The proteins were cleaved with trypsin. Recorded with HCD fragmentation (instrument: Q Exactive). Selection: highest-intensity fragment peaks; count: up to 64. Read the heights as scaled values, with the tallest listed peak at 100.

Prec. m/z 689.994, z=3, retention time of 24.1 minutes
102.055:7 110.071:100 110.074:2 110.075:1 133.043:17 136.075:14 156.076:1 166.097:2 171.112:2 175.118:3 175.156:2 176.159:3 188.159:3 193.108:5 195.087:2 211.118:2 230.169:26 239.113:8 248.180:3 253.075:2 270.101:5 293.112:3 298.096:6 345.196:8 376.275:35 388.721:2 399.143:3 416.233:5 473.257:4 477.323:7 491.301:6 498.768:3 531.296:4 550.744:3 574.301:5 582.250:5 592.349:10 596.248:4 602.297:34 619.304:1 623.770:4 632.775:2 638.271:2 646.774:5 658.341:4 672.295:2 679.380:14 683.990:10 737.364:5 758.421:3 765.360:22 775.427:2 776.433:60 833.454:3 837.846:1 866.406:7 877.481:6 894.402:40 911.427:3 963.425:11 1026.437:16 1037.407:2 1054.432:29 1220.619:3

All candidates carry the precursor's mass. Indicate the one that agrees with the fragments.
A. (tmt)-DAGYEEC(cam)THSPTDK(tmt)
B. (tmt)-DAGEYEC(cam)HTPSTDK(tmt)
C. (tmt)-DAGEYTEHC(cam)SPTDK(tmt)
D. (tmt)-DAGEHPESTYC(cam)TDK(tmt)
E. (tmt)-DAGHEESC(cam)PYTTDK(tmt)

The answer is B, (tmt)-DAGEYEC(cam)HTPSTDK(tmt). Matched b and y ions by option: 12 for A, 16 for B, 12 for C, 7 for D and 6 for E.

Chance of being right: 0.99
Assignments: {"110.071": "imm H", "776.433": "y5", "894.402": "b6", "376.275": "y1", "602.297": "b4", "1054.432": "b7", "230.169": "tag ion", "765.360": "b5", "133.043": "imm C(cam)", "1026.437": "a7", "136.075": "imm Y", "679.380": "y4", "683.990": "precursor-18^3", "592.349": "y3", "345.196": "b1", "239.113": "HT internal", "102.055": "imm E", "866.406": "a6", "877.481": "y6", "491.301": "y2", "298.096": "C(cam)H internal", "270.101": "C(cam)H-28 internal", "737.364": "a5", "646.774": "b9^2", "574.301": "a4", "416.233": "b2", "596.248": "b8^2", "473.257": "b3", "399.143": "C(cam)HT internal", "498.768": "y7-18^2", "293.112": "EY internal", "758.421": "y5-18", "388.721": "y5^2", "211.118": "HT-28 internal", "837.846": "b13-18^2"}